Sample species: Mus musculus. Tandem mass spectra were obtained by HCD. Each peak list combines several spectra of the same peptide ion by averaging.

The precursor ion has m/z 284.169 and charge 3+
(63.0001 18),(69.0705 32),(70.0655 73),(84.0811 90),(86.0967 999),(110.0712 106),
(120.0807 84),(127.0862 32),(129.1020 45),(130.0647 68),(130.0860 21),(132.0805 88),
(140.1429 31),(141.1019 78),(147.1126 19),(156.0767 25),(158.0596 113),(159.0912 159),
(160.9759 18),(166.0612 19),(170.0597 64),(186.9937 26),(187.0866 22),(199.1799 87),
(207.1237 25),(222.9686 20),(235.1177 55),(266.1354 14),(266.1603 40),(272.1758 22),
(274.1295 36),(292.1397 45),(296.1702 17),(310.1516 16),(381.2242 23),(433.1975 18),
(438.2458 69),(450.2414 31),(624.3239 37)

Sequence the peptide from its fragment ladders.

The neutral mass is 849.485 Da for the 3+ precursor at m/z 284.169.

y ions in order from the C-terminus, measured from water plus a proton (19.018):
y1 147.1126: +128.0948 = K
y3 381.2242: +234.1116 = a gap consistent with A + Y, or F + S, or H + P
y4 438.2458: +57.0216 = G
y5 624.3239: +186.0781 = W
End of the y ladder to MH+: 226.17 = possibly L/I + L/I

Sequence with mass gaps: [gap 226.17]WG[gap 234.1116]K.

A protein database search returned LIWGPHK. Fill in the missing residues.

LI accounts for the 226.17 gap (calc. 226.168).
PH accounts for the 234.1116 gap (calc. 234.112).
Peptide mass: 849.486 Da (calculated).

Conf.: very high
Peak identities: imm L/I at 86.0967; imm W at 159.0912; imm H at 110.0712; imm K-NH3 at 84.0811; a2 at 199.1799; imm P at 70.0655; y4 at 438.2458; int PH at 235.1177; y1-H2O at 129.1020; int GPH at 292.1397; y2-H2O at 266.1603; y5 at 624.3239; int PH-CO at 207.1237; y3 at 381.2242; y1-NH3 at 130.0860; y1 at 147.1126